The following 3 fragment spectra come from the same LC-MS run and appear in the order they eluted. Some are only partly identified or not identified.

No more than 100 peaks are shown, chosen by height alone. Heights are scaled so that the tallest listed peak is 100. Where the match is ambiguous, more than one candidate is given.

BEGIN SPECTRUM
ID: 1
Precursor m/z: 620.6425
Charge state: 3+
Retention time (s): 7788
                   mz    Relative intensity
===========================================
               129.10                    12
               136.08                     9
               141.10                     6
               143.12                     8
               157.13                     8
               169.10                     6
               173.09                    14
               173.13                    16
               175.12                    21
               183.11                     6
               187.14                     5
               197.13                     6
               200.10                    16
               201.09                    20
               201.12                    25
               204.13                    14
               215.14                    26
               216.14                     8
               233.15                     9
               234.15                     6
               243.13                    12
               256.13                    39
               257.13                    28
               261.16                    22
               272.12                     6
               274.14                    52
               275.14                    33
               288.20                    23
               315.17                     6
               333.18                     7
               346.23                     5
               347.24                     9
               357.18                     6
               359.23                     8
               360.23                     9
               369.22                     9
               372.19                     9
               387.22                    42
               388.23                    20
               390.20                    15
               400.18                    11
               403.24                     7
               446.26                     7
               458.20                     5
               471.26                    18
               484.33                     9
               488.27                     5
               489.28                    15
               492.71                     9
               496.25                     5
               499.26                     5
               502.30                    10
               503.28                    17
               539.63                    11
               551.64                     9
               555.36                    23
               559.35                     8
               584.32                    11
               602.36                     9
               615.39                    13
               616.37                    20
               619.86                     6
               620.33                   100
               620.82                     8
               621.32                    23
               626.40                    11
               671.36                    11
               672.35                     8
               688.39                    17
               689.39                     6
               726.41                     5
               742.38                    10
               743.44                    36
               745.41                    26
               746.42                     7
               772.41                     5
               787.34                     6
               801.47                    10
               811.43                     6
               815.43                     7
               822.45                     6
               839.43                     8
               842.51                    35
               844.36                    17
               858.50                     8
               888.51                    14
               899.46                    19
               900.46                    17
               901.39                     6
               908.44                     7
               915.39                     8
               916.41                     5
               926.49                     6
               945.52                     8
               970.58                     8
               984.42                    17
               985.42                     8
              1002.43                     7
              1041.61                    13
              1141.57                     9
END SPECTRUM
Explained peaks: y(1) 204.13 | y(2) 261.16 | y(3)-H2O 372.19 | y(3) 390.20 | b(10)^2 458.20 | b(11)-H2O^2 492.71 | y(4) 503.28 | y(5) 616.37 | y(6) 745.41 | y(6) iso1 746.42 | b(8) 787.34 | b(9) 844.36 | y(7) 858.50 | b(10) 915.39 | y(8) 945.52 | b(11)-H2O 984.42 | b(11)-H2O iso1 985.42 | b(11) 1002.43
Proposed peptides:
1. M(+15.99)SHISTGGGASLELLEGK(+57.02): 55%
2. M(+15.99)SHISTGGGASLELLE(+57.02)GK: 15%
3. none of these: 30%

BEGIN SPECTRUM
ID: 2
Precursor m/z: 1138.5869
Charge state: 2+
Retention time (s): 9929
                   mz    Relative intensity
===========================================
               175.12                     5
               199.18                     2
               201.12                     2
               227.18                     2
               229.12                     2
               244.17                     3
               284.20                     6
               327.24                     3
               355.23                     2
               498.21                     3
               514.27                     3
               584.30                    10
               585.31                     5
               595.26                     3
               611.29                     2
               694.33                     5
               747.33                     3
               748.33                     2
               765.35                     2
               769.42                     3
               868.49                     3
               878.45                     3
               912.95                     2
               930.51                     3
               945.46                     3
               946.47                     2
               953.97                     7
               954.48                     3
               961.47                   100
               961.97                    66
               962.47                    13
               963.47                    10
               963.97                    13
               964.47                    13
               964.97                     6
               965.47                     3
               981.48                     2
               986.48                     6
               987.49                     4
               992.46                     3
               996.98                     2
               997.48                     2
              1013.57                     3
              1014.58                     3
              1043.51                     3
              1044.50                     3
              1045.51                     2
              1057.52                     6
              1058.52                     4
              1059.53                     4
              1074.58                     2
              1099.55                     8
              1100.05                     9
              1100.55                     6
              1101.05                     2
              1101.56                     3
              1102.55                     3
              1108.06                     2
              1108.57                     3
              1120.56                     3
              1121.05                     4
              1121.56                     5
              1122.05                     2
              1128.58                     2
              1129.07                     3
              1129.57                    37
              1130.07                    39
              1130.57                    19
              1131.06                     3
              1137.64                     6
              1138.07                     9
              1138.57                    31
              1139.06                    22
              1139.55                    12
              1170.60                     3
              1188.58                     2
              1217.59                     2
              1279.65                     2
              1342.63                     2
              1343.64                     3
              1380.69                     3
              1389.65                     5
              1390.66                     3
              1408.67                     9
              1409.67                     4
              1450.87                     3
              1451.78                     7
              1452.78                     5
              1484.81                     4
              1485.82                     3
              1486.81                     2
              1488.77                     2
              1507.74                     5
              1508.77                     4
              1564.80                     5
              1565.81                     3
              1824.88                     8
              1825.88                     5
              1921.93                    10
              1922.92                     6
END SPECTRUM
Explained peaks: -
Proposed peptides: no confident match

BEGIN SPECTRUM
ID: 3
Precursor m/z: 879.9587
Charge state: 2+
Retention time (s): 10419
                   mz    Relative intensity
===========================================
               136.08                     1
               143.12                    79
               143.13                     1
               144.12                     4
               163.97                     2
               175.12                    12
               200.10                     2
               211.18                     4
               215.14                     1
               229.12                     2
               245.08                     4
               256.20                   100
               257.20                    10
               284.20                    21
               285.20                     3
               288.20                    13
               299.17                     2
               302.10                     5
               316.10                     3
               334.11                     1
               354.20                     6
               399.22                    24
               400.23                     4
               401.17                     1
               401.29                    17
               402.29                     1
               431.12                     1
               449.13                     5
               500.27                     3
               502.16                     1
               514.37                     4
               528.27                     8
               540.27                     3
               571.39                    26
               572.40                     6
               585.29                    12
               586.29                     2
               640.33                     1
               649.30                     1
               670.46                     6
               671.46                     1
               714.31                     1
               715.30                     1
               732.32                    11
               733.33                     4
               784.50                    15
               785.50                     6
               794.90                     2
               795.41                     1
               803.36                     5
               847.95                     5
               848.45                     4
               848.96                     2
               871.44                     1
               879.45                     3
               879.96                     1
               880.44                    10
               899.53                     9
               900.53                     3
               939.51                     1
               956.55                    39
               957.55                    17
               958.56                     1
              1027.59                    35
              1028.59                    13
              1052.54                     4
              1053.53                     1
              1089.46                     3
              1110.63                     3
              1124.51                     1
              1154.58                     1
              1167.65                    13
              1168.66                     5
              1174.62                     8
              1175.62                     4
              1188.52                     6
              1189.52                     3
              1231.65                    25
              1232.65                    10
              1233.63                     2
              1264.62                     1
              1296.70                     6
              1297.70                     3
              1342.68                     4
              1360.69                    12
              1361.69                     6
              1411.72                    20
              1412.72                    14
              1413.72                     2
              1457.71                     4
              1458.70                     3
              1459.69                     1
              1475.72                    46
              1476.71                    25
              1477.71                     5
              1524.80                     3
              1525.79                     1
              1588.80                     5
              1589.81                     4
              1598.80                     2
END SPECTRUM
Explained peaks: a(1) 143.12 | a(1) iso1 144.12 | y(1) 175.12 | internal LD 229.12 | internal DE 245.08 | a(2) 256.20 | a(2) iso1 257.20 | b(2) 284.20 | b(2) iso1 285.20 | y(2) 288.20 | internal DEG 302.10 | internal EGM(+15.99)-H2O 316.10 | internal EGM(+15.99) 334.11 | b(3) 399.22 | b(3) iso1 400.23 | y(3) 401.29 | y(3) iso1 402.29 | internal DEGM(+15.99) 449.13 | a(4) 500.27 | y(4) 514.37 | b(4) 528.27 | y(5) 571.39 | y(5) iso1 572.40 | b(5) 585.29 | b(5) iso1 586.29 | y(6) 670.46 | y(6) iso1 671.46 | b(6)-H2O 714.31 | b(6) 732.32 | b(6) iso1 733.33 | y(7) 784.50 | y(7) iso1 785.50 | y(15)^2 794.90 | b(7) 803.36 | precursor-NH3^2 871.44 | precursor^2 879.96 | y(8) 899.53 | y(8) iso1 900.53 | y(9) 956.55 | y(9) iso1 957.55 | y(9) iso2 958.56 | y(10) 1027.59 | y(10) iso1 1028.59 | b(10) 1089.46 | y(11)-CH4SO 1110.63 | y(12)-CH4SO 1167.65 | y(12)-CH4SO iso1 1168.66 | y(11) 1174.62 | y(11) iso1 1175.62 | b(11) 1188.52 | b(11) iso1 1189.52 | y(12) 1231.65 | y(12) iso1 1232.65 | y(13)-CH4SO 1296.70 | y(13)-CH4SO iso1 1297.70 | y(13)-H2O 1342.68 | y(13) 1360.69 | y(13) iso1 1361.69 | y(14)-CH4SO 1411.72 | y(14)-CH4SO iso1 1412.72 | y(14)-CH4SO iso2 1413.72 | y(14)-H2O 1457.71 | y(14)-H2O iso1 1458.70 | y(14) 1475.72 | y(14) iso1 1476.71 | y(14) iso2 1477.71 | y(15)-CH4SO 1524.80 | y(15) 1588.80 | y(15) iso1 1589.81
Proposed peptides:
1. (+57.02)-LLDEGM(+15.99)AGDNVGLLLR: 45%
2. none of these: 55%

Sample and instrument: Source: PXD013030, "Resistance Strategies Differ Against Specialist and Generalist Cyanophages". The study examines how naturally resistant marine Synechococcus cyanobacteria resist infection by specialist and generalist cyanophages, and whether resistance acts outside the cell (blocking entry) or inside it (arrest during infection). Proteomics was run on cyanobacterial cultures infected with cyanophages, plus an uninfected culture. Experimental condition: organism: Synechococcus; treatment: cyanophage infection. Proteins were proteolysed with trypsin. MS2 spectra: HCD, acquired on Q Exactive.